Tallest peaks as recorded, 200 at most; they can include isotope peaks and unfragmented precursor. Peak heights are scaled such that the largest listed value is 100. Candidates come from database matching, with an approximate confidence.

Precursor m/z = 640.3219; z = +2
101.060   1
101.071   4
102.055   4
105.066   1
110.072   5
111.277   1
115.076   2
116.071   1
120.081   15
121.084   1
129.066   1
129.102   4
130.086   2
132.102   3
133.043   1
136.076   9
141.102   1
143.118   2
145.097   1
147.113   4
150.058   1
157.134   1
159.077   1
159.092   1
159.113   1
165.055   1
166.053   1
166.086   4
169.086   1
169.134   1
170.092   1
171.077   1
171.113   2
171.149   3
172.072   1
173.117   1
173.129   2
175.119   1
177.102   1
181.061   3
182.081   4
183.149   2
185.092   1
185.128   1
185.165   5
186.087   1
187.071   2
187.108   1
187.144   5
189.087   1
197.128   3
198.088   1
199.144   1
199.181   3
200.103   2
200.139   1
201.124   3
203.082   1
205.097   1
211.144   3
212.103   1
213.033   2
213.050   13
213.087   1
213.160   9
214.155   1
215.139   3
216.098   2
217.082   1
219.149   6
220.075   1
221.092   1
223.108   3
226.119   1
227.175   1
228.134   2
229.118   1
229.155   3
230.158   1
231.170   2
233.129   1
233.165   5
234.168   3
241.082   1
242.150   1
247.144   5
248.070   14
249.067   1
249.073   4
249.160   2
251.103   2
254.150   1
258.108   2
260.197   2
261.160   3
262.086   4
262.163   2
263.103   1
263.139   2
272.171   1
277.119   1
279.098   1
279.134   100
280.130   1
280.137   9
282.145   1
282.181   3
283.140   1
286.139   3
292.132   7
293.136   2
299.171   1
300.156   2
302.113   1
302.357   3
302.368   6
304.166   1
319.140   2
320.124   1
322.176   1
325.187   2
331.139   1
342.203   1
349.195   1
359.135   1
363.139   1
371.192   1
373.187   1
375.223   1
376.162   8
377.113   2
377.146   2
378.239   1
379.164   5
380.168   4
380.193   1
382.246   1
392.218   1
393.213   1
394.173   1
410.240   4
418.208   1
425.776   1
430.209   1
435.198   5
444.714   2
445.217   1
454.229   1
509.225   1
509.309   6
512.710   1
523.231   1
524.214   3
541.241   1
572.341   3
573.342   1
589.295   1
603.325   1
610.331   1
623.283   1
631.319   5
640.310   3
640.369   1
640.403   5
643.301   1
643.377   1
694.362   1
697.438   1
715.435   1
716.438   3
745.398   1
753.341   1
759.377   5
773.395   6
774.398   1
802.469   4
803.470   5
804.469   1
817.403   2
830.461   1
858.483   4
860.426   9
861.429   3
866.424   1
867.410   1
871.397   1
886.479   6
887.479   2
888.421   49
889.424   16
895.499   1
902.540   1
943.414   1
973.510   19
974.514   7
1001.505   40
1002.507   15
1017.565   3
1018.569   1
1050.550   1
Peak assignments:
182.08 y1
279.13 y2
392.22 y3
279.10 b2
435.20 b3
631.32 b5
759.38 b6
380.19 b6(2+)
888.42 b7
444.71 b7(2+)
1001.51 b8
871.40 b7-NH3
251.10 a2
603.33 a5
860.43 a7
973.51 a8
169.13 int(PV-CO)
183.15 int(LP-CO)
197.13 int(PV)
200.14 int(VQ-CO)
211.14 int(LP)
228.13 int(VQ)
258.11 int(QE)
325.19 int(PVQ)
371.19 int(QEL)
454.23 int(PVQE)
101.07 imm. Q
102.06 imm. E
136.08 imm. Y
280.14 y2 13C
445.22 b7(2+) 13C
861.43 a7 13C
889.42 b7 13C
974.51 a8 13C
1002.51 b8 13C
Candidates, best first: {"DYRPVQELPY": "near certain"}
PTMs: none | Formula: C59H86N14O18 | Monoisotopic mass: 1278.6245 Da | Precursor error: +3.7 ppm | Cleavages seen: 7 of 9 | Residues whose order the peaks leave open: D1-Y2, P4-V5

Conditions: Taxonomy: Legionella pneumophila. Sucrose gradient membrane fractionation into 12 fractions, optional 8 M urea extraction, SDS-PAGE, in-gel trypsin/chymotrypsin digestion; Easy-nLC 1200 reversed phase 57 or 87 min gradient, Q Exactive HF data-dependent HCD. Peptides were generated by digestion with trypsin. MS2 fragmentation method: HCD.